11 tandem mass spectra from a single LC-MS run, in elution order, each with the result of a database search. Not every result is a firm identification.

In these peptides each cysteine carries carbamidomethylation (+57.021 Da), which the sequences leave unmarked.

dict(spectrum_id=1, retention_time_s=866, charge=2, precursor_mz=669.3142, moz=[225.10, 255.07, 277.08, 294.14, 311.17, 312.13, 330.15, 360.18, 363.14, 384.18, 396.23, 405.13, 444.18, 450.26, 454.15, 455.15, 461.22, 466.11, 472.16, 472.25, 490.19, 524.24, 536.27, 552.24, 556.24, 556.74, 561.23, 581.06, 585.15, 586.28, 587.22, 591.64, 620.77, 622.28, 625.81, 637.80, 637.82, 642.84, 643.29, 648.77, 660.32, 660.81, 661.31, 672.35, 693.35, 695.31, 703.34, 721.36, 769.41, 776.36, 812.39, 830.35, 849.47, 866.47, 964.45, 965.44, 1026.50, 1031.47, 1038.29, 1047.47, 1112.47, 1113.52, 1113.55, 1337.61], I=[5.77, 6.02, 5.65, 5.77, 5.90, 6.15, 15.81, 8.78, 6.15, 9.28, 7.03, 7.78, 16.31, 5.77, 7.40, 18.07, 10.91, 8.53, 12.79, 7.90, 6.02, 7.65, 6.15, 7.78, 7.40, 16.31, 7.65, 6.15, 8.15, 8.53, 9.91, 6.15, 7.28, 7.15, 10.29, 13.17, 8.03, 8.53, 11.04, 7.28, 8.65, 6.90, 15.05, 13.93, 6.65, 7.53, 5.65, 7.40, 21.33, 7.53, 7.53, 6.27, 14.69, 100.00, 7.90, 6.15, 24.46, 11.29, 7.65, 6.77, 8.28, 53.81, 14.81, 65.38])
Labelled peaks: 472.25 y(4); 769.41 y(7); 866.47 y(8); 1026.50 y(9); 1113.52 y(10); 625.81 y(11) 2+; 225.10 b(2); 312.13 b(3); 472.16 b(4); 384.18 y(3)-NH3; 454.15 b(4)-H2O; 660.32 parent-H2O 2+; 660.81 parent-NH3 2+
Rank 1: SHSCPPLSAPER (secure, 99%)
Mass error: -4.1 ppm
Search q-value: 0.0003
Protein match: Vitamin K-dependent protein S (pros1, A0A8C9YEC7)
Observed mass: 1336.614 Da
Residues the ladder does not order: P6-S8, A9-R12

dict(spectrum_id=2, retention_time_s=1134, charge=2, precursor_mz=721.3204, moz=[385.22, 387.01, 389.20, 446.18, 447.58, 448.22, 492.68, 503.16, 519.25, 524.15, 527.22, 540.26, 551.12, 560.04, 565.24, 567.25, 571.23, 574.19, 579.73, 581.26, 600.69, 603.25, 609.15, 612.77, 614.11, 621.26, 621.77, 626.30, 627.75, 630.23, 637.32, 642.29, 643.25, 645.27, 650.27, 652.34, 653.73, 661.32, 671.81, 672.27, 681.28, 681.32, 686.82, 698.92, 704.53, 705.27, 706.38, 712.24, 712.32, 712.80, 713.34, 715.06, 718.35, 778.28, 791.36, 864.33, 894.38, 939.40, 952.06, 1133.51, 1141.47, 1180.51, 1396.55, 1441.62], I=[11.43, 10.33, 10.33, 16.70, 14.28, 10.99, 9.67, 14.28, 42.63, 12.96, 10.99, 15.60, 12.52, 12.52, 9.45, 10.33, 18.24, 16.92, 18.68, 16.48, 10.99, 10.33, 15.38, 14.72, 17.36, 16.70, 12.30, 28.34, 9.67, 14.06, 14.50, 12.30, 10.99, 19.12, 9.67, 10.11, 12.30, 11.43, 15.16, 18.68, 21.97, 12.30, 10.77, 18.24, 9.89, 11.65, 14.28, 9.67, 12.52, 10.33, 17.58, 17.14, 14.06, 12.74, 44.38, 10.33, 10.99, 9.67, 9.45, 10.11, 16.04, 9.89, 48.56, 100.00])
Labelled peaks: 448.22 y(4); 519.25 y(5); 939.40 y(8); 527.22 y(9) 2+; 621.26 y(11) 2+; 389.20 b(4); 650.27 b(6); 712.32 parent-H2O 2+; 712.80 parent-NH3 2+
Rank 1: TVTSNM[Oxidation]LCAGDTR (probable, 90%)
Mass error: -5.2 ppm
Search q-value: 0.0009
Protein match: Plasminogen activator, tissue type (plat, A0A8C9YEA1)
Observed mass: 1440.626 Da
Residues the ladder does not order: T1-V2, T3-S4, L7-C8, G10-R13

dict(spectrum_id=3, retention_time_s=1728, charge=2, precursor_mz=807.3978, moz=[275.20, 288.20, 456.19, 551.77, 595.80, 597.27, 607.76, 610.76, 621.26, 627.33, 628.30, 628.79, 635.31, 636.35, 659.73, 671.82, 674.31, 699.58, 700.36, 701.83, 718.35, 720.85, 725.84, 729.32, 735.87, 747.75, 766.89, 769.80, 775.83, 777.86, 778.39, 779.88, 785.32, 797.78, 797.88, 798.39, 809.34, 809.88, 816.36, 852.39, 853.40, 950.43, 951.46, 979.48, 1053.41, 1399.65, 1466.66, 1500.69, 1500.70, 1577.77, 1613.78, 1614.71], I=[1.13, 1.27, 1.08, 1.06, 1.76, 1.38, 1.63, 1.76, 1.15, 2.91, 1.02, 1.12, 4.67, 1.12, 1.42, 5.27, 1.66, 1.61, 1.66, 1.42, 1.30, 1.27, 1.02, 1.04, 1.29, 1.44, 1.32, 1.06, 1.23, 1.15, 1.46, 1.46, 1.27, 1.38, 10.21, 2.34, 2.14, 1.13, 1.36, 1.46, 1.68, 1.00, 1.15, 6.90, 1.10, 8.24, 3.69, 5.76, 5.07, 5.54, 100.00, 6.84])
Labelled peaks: 635.31 y(6); 671.82 y(13) 2+; 1399.65 y(14); 1500.70 y(15); 979.48 b(10); 595.80 b(13) 2+; 725.84 b(15)-NH3 2+; 798.39 parent-H2O 2+; 1613.78 parent
Rank 1: LTGPSGHLTDGPGNYK (probable, 85%)
Mass error: -2.2 ppm
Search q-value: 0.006
Protein match: Attractin (A0A8C9ZVR1)
Observed mass: 1612.781 Da
Residues the ladder does not order: P4-D10, G11-G13, N14-K16

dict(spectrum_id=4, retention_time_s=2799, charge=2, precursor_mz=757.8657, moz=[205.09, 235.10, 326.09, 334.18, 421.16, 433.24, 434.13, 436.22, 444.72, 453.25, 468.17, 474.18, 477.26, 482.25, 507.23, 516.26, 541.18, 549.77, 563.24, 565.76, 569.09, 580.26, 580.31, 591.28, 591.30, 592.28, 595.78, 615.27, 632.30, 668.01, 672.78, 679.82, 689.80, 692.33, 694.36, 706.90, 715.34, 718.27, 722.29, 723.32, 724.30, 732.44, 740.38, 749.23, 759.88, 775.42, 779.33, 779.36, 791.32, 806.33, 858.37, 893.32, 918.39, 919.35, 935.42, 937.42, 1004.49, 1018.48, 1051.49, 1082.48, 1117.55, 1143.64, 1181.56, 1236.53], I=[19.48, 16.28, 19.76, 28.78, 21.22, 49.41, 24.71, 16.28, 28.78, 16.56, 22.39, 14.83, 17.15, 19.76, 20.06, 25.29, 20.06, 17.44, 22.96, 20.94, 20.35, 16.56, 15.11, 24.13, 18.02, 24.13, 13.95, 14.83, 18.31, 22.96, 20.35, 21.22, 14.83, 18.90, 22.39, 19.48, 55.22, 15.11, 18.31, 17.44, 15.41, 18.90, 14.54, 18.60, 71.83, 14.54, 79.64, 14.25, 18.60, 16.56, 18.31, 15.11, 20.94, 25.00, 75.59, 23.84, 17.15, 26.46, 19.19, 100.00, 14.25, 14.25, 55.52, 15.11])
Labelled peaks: 632.30 y(5); 779.33 y(6); 935.42 y(8); 1082.48 y(9); 1181.56 y(10); 591.28 y(10) 2+; 235.10 b(2); 334.18 b(3); 433.24 b(4); 580.31 b(5); 615.27 y(5)-NH3; 918.39 y(8)-NH3; 1018.48 y(9)-CH4SO; 1117.55 y(10)-CH4SO
Rank 1: AYVVFGVM[Oxidation]QDNQK (probable, 90%)
Mass error: -4.4 ppm
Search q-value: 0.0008
Observed mass: 1513.717 Da
Residues the ladder does not order: A1-Y2, G6-V7, Q9-K13

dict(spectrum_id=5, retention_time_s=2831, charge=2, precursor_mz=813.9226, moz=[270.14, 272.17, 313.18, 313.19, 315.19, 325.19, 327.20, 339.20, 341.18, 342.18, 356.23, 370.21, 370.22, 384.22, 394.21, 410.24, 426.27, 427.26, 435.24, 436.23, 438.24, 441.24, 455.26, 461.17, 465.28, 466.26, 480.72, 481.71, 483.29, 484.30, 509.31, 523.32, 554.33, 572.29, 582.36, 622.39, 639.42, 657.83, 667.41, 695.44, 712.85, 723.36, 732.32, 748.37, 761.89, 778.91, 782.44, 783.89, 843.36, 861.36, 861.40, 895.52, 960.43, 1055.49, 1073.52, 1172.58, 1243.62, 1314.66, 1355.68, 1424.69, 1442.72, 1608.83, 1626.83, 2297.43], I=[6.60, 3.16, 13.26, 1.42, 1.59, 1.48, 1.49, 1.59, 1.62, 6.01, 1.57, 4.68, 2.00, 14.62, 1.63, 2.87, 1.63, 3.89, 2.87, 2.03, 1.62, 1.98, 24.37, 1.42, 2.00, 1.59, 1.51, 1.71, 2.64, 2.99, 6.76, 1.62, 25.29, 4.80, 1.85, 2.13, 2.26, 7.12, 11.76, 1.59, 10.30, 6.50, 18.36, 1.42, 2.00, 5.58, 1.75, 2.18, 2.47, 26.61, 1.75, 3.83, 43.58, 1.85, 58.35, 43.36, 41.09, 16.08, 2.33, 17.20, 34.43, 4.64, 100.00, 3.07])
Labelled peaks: 272.17 y(2); 435.24 y(3); 572.29 y(4); 732.32 y(5); 861.36 y(6); 960.43 y(7); 480.72 y(7) 2+; 1073.52 y(8); 1172.58 y(9); 1243.62 y(10); 1314.66 y(11); 657.83 y(11) 2+; 1442.72 y(12); 313.18 b(3); 384.22 b(4); 455.26 b(5); 554.33 b(6); 667.41 b(7); 895.52 b(9); 1355.68 b(12); 843.36 y(6)-H2O; 1055.49 y(8)-H2O; 1424.69 y(12)-H2O; 712.85 y(12)-H2O 2+; 438.24 b(5)-NH3; 427.26 a(5); 639.42 a(7); 1626.83 parent; 370.21 internal QAAV
Rank 1: AIQAAVIVECHYPR (secure, 99%)
Mass error: -2.5 ppm
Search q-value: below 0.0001
Protein match: Zona pellucida sperm-binding protein 3 (A0A8C9XXY7)
Observed mass: 1625.831 Da
Residues the ladder does not order: A1-I2, P13-R14

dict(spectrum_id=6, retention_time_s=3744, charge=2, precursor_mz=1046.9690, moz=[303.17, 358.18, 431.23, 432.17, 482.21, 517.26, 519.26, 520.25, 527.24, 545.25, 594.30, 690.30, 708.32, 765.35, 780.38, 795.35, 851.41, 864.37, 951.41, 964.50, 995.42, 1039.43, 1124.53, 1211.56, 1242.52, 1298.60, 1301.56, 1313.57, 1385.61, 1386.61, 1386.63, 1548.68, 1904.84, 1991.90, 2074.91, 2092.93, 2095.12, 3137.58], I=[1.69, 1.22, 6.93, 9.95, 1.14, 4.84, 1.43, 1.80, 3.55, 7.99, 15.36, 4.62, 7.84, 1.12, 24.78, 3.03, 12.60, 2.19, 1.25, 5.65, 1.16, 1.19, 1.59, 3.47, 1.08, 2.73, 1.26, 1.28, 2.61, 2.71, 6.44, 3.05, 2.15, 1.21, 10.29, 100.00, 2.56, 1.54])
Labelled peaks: 431.23 y(3); 594.30 y(4); 780.38 y(5); 851.41 y(6); 964.50 y(7); 1124.53 y(8); 1211.56 y(9); 1298.60 y(10); 1385.61 y(11); 1548.68 y(12); 1904.84 y(15); 1991.90 y(16); 432.17 b(4); 545.25 b(5); 708.32 b(6); 795.35 b(7); 1242.52 b(11); 1313.57 b(12); 527.24 b(5)-H2O; 690.30 b(6)-H2O; 864.37 b(8)-H2O; 951.41 b(9)-H2O; 517.26 a(5); 2092.93 parent; 1386.61 y(11) iso1
Rank 1: TSQDIYSSSCLAWYQQR (secure, 99%)
Mass error: -4.1 ppm
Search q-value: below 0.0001
Protein match: Ig-like domain-containing protein (A0A8C9ZZQ8)
Observed mass: 2091.923 Da
Residues the ladder does not order: Q3-D4, Q15-R17

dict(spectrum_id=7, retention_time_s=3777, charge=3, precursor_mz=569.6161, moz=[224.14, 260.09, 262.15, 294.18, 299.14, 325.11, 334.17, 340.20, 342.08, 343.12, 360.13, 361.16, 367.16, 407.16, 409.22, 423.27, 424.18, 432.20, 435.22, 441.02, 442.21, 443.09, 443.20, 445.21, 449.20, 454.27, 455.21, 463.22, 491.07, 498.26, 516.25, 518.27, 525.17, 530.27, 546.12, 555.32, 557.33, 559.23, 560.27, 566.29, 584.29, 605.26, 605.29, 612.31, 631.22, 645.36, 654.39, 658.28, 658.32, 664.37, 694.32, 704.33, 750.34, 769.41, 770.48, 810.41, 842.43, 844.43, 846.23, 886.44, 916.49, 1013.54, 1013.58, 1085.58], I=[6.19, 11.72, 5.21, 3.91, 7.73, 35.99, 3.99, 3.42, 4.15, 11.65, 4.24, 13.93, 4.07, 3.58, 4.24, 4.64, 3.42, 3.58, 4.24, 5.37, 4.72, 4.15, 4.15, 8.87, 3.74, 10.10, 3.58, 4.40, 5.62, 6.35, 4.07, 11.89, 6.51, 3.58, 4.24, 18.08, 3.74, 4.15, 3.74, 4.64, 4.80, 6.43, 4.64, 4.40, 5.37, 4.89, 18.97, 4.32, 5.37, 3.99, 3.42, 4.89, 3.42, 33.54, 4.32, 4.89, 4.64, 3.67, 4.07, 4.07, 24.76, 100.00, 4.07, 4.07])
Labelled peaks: 454.27 y(4); 555.32 y(5); 654.39 y(6); 769.41 y(7); 916.49 y(8); 1013.54 y(9); 260.09 b(3); 498.26 y(9)-H2O 2+; 343.12 b(4)-H2O; 605.26 b(6)-H2O; 334.17 internal VYA; 409.22 internal TLHG; 435.22 internal TVYA; 463.22 internal FDVT; 560.27 internal PFDVT
Rank 1: DGSTVYAPFDVTLHGK (probable, 90%)
Mass error: -2.7 ppm
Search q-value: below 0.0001
Protein match: Leukocyte cell derived chemotaxin 2, tandem duplicate 1 (LOC116059251, A0A8C9XWS8)
Observed mass: 1705.826 Da
Residues the ladder does not order: D1-S3, T4-A7, L13-K16

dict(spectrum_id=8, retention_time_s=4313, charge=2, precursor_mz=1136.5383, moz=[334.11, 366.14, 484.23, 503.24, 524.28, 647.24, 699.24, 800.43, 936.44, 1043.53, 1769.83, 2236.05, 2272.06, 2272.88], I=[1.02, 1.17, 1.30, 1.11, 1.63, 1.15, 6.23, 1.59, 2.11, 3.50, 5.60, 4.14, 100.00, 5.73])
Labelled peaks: 524.28 y(4); 800.43 y(6); 1769.83 y(15); 503.24 b(6); 2272.06 parent
Rank 1: GGSLSTPLTGDENDQLYSYVR (uncertain, 60%)
Observed mass: 2271.062 Da

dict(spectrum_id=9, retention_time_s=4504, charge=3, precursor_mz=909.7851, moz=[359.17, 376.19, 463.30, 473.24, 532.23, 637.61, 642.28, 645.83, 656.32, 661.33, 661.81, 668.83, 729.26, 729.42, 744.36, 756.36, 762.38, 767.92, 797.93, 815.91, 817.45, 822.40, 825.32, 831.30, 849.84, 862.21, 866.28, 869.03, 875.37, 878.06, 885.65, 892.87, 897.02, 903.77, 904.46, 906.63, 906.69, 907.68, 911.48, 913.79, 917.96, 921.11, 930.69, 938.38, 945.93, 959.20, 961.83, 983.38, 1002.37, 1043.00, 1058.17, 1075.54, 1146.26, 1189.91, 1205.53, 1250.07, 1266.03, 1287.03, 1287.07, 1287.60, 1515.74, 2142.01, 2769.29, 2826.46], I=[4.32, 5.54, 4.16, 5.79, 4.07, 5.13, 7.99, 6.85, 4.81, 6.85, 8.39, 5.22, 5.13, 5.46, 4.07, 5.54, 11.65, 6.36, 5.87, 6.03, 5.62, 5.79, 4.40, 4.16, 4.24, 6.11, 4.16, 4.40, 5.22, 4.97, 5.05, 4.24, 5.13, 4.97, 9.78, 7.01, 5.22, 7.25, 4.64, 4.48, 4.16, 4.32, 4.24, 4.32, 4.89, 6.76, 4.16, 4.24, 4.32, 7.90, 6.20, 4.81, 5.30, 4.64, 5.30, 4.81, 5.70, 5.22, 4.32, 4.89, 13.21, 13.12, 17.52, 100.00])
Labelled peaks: 376.19 y(3); 661.33 y(6); 762.38 y(7); 1043.00 y(20) 2+; 2142.01 y(21); 473.24 b(4); 359.17 y(3)-NH3; 744.36 y(7)-H2O; 645.83 b(12)-H2O 2+; 917.96 b(18)-H2O 2+; 903.77 parent-H2O 3+
Rank 1: MIEVLGDKPDLPVGGTDDITADVSNR (uncertain, 60%)
Observed mass: 2726.333 Da

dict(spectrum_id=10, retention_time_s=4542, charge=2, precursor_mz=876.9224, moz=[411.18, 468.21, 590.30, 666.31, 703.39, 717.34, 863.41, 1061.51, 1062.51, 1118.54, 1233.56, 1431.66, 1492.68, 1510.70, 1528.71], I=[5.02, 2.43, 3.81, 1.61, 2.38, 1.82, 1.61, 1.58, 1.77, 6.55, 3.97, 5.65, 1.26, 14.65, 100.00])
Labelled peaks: 590.30 y(5); 703.39 y(6); 863.41 y(7); 1061.51 y(9); 1118.54 y(10); 1233.56 y(11); 1431.66 y(13); 1528.71 y(14); 1510.70 y(14)-H2O; 411.18 internal PPTD; 468.21 internal PPTDG; 1062.51 y(9) iso1
Rank 1: [Gln->pyro-Glu]-QIPPTDGPTCLGNFPR (secure, 99%)
Mass error: +0.1 ppm
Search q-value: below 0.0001
Observed mass: 1751.830 Da
Residues the ladder does not order: Q1-I2, P4-T5, P8-T9, G12-R16

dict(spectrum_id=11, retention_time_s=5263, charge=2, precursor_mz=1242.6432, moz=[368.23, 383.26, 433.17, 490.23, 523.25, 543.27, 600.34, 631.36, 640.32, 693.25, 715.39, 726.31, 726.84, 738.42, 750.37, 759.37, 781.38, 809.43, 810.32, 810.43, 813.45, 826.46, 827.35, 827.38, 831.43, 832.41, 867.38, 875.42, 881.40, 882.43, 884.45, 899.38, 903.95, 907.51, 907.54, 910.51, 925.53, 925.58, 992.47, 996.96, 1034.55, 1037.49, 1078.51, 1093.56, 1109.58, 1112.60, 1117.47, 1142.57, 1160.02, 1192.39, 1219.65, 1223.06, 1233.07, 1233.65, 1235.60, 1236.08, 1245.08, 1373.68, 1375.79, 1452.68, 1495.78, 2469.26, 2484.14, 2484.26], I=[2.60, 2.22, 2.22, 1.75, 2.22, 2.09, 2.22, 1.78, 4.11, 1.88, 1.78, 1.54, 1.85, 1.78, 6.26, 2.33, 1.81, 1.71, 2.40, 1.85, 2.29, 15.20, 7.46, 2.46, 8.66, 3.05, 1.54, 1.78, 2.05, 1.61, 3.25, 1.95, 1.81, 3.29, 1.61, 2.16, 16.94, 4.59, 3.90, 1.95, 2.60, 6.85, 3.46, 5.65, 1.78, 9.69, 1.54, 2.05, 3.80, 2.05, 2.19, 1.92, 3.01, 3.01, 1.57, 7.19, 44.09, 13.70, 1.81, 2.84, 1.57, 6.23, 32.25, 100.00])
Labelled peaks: 992.47 y(8); 1373.68 y(12); 383.26 b(4); 826.46 b(8); 925.53 b(9); 809.43 b(8)-NH3; 1233.65 parent-H2O 2+
Rank 1: VALVTDNIVWPNGITLDM[Oxidation]VNQR (uncertain, 60%)
Observed mass: 2483.272 Da

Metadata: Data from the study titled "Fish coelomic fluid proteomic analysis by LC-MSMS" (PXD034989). For digestion, trypsin was used. Note that the instrument was timsTOF Pro.